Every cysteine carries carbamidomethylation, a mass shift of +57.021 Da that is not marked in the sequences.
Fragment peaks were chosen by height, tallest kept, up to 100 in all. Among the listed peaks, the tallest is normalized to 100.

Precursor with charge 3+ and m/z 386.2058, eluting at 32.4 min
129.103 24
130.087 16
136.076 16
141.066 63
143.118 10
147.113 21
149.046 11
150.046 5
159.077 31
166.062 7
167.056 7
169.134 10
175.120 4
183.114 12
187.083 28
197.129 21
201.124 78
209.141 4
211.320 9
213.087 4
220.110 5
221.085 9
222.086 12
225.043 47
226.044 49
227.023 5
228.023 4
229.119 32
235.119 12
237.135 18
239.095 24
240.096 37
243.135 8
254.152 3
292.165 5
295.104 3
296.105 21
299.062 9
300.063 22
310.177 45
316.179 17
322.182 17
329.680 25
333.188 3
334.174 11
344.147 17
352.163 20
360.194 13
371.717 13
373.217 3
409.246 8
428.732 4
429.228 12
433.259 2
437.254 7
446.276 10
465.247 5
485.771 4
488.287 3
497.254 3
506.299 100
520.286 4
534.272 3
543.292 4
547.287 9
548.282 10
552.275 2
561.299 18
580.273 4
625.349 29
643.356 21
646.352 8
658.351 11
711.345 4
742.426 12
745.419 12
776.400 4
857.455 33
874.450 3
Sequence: ADLDVHPVYK 99%
Elemental formula: C53H81N13O16
Theoretical neutral mass: 1155.5924 Da
Bonds covered: 9 of 9
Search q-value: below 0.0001
Neutral mass: 1155.596 Da
Peak assignments:
y_1-H2O+: 129.103
y_1-NH3+: 130.087
imm Y: 136.076
y_1+: 147.113
a_2+: 159.077
y_2-H2O+: 292.165
y_2+: 310.177
y_5++: 322.182
internal DLD: 344.147
internal DVH: 352.163
internal PVY: 360.194
y_6++: 371.717
y_3+: 409.246
y_7++: 429.228
internal VHPV: 433.259
internal LDVH: 465.247
y_8++: 485.771
y_4-H2O+: 488.287
internal HPVY: 497.254
y_4+: 506.299
y_9++: 543.292
y_5+: 643.356
y_6+: 742.426
y_7+: 857.455

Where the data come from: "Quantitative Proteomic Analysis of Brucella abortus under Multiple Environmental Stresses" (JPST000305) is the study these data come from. organism=Brucella abortus. The sample: strain: 104-M; material: cells. Peptides were generated by digestion with trypsin. Note that the instrument was Q Exactive.